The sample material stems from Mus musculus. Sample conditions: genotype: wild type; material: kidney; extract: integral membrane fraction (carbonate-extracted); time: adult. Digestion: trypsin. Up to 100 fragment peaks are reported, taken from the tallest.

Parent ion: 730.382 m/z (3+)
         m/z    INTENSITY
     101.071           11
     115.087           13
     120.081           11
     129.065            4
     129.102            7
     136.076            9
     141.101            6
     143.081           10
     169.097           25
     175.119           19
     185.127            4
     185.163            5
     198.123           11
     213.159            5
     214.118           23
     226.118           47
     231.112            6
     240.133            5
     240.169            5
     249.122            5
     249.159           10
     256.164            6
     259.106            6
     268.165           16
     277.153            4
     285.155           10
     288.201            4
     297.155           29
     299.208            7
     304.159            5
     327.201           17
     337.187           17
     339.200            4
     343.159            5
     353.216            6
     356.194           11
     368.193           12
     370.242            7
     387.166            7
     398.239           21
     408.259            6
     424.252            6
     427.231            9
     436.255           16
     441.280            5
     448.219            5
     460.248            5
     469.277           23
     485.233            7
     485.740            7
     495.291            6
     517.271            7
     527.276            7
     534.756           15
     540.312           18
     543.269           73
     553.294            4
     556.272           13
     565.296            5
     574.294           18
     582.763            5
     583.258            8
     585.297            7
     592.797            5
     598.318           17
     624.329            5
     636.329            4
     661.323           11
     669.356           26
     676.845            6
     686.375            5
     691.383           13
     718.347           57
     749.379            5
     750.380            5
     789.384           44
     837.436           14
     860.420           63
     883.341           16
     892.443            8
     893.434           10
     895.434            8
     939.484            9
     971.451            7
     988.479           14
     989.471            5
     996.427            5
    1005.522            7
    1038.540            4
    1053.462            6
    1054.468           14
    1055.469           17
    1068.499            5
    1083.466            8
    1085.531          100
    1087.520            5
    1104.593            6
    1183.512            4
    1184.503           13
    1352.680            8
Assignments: 175.12: y(1) +R, 460.25: y(4) +PTS, 517.27: y(5) +G, 574.29: y(6) +G, 661.32: y(7) +S, 718.35: y(8) +G, 789.38: y(9) +A, 860.42: y(10) +A, 988.48: y(11) +Q, 1085.53: y(12) +P, 543.27: y(12)^2+, 592.80: y(13)^2+ +V, 1352.68: y(15) +PA, 676.85: y(15)^2+, 143.08: b(2) +AA, 214.12: b(3) +A, 327.20: b(4) +L, 398.24: b(5) +A, 469.28: b(6) +A, 540.31: b(7) +A, 669.36: b(8) +E, 837.44: b(10) +PA, 1104.59: b(13) +PAV, 971.45: y(11)-NH3, 485.74: y(11)-H2O^2+, 1068.50: y(12)-NH3, 534.76: y(12)-NH3^2+, 115.09: a(2), 299.21: a(4), 370.24: a(5), 441.28: a(6), 129.07: internal-AG, 141.10: internal-PA-CO, 169.10: internal-PA, 185.13: internal-AL, 198.12: internal-PQ-CO, 226.12: internal-PQ, 240.13: internal-APA, 256.16: internal-AAL, 268.17: internal-PAV, 297.16: internal-PQA, 337.19: internal-PAPA, 339.20: internal-APAV, 343.16: internal-AAAE, 368.19: internal-PQAA, 436.26: internal-PAPAV, 101.07: imm(Q)
Best candidate: AAALAAAEPAPAVPQAAGSGGPTSR
How sure: 99%
Elemental formula: C93H153N29O32; Calculated monoisotopic mass: 2188.1236 Da; Intensity explained: 69%; Cleavages seen: 19 of 24; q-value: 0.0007; Protein match: Solute carrier family 25 member 16 (Slc25a16, Q8C0K5); Residues: 7-31; Precursor neutral mass: 2188.124 Da; Cleavage: one end was not made by the enzyme